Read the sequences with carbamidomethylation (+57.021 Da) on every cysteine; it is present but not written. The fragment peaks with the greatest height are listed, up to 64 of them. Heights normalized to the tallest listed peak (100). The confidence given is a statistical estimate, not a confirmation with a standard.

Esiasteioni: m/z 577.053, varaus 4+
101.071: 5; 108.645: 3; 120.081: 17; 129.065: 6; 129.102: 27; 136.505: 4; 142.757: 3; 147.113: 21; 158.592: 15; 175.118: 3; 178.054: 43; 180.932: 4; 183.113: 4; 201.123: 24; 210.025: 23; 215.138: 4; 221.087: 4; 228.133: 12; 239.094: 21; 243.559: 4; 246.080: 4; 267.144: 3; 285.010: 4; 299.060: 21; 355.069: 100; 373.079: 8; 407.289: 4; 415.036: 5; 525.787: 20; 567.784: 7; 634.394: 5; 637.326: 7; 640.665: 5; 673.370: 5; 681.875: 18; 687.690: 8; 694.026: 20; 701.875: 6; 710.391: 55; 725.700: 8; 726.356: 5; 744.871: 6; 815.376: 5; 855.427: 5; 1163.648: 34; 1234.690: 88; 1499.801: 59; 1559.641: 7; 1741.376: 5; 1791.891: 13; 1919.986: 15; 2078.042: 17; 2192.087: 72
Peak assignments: 147.113 -> y1, 525.787 -> y9 2+, 1163.648 -> y10, 1234.690 -> y11, 681.875 -> y12 2+, 710.391 -> y13 2+, 1791.891 -> y17, 1919.986 -> y18, 640.665 -> y18 3+, 2078.042 -> y20, 2192.087 -> y21, 228.133 -> b2, 815.376 -> b8, 129.102 -> y1-H2O, 673.370 -> y12-NH3 2+, 701.875 -> y13-NH3 2+, 129.065 -> AG internal, 101.071 -> immonium Q, 120.081 -> immonium F
Peptide call: INSAKDDAAGQAIANRFTSNIK (0.99)
Chemical formula: C97H161N31O34; Monoisotopic mass: 2304.1822 Da; Intensity explained: 49%; Bond coverage: 11 of 21; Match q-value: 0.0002; Residues whose order the peaks leave open: S3-A4, D6-A8, A14-I21

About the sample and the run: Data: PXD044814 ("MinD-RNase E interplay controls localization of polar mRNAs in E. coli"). The specimen is from Escherichia coli. Sample details: strain: chi1488 (minicell-producing); material: minicells (cell poles); extract: anti-GFP pull-down of MS2-GFP-bound RNA, on-bead tryptic digest. The peptides come from proteins digested with trypsin. MS/MS acquired on Q Exactive Plus. Where isotope peaks gave a fragment's charge, it was converted to its singly charged m/z.